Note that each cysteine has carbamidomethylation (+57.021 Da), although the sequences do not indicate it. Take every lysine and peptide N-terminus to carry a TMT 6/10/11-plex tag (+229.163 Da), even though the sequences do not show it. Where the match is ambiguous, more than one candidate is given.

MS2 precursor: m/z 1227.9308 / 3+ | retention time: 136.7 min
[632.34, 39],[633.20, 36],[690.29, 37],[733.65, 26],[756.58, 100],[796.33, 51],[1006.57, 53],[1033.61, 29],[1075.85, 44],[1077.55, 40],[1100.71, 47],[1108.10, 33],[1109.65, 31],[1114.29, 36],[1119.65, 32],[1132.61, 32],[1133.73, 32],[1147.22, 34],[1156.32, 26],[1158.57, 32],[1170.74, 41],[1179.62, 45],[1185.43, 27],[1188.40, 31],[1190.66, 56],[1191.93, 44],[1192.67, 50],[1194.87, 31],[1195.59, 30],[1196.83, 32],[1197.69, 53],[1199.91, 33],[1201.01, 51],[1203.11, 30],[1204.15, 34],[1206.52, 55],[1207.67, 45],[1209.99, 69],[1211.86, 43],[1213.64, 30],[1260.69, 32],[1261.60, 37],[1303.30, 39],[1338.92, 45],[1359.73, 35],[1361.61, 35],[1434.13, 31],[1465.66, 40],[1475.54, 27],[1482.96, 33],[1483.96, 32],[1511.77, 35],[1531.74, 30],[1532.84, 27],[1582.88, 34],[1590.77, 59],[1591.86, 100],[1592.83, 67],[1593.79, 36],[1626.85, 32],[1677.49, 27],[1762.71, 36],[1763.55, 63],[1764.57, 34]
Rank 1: SSDECVVALCDQWYLDYGEENWKK
How sure: probable
Modified residues: only the fixed ones | Monoisotopic mass: 3680.7736 Da | Explained intensity: 18% | Backbone bonds with an ion: 9 of 23 | Protein's organism: Homo sapiens | Precursor neutral mass: 3680.771 Da | Residues whose order the peaks leave open: S1-V7, C10-D11, Q12-L15, Y17-E19, N21-W22
Explained peaks: {"733.65": "y2+", "1006.57": "b7+", "1033.61": "y4+", "1077.55": "b8+", "1190.66": "b9+", "1260.69": "b19++", "1303.30": "y16++", "1338.92": "y17++", "1465.66": "b11+", "1475.54": "b22++", "1511.77": "y8+", "1626.85": "y9+"}

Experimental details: Taxonomy: Homo sapiens. Protease used: trypsin. The spectra come from Orbitrap Fusion Lumos, and fragmentation was by CID. Fragments were measured at unit resolution, so match them within 0.5 m/z.